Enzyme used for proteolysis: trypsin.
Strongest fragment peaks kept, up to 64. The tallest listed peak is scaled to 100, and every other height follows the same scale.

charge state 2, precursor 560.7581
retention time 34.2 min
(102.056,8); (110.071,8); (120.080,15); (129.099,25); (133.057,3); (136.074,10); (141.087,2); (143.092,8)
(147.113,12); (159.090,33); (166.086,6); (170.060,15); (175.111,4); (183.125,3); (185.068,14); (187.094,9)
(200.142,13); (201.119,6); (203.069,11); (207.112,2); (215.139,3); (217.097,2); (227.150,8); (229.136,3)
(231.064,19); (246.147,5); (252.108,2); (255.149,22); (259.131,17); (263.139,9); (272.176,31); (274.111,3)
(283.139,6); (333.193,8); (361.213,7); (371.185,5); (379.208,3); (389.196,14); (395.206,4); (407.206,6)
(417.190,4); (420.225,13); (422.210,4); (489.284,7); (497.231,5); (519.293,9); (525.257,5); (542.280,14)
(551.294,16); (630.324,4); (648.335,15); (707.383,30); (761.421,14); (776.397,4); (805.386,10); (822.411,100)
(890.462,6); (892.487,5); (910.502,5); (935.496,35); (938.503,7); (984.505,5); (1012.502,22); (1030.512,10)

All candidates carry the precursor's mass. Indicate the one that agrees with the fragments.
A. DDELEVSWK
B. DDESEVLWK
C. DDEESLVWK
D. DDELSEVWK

Choice A, DDELEVSWK.

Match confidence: 0.99
Annotated peaks: 147.113 [y1 +K] | 333.193 [y2 +W] | 420.225 [y3 +S] | 519.293 [y4 +V] | 648.335 [y5 +E] | 761.421 [y6 +L] | 890.462 [y7 +E] | 231.064 [b2 +DD] | 630.324 [y5-H2O] | 203.069 [a2] | 102.056 [immonium E] | 159.090 [immonium W]